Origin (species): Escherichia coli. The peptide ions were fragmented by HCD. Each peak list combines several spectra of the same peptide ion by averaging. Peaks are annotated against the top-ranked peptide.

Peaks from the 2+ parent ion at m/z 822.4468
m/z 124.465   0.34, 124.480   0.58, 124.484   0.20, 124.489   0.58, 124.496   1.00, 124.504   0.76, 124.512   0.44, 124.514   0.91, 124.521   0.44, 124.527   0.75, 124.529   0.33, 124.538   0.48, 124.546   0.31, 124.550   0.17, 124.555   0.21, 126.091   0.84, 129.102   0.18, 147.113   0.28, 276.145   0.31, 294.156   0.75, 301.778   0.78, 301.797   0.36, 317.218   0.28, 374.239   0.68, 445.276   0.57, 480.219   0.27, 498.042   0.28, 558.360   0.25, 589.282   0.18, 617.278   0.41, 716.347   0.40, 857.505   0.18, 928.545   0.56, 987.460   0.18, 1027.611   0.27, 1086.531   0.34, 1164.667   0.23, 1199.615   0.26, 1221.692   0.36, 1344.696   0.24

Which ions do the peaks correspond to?
K(ac)-NH3 immonium 126.09
b3 294.16
y3 374.24
y4 445.28
y9 928.55
b6 617.28
b7 716.35
y12 1221.69
b11 1086.53
b3-H2O 276.15
y2 317.22
y1 147.11
y10 1027.61
b5 480.22
b12 1199.62
y5 558.36
y11 1164.67
a2 129.10
a6 589.28
y8 857.51
b10 987.46

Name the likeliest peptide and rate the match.
GVHEGHVAAEVIAGK[Acetyl]K
Posterior probability: 99%

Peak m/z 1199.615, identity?
The peak at m/z 1199.615 is b12: the first 12 residues (GVHEGHVAAEVI), charge 1+.

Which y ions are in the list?
y1, y2, y3, y4, y5, y8, y9, y10, y11 and y12.

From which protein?
Dihydrolipoyl dehydrogenase (lpdA, P0A9P0), residues 324 to 339.

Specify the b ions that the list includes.
b3, b5, b6, b7, b10, b11 and b12.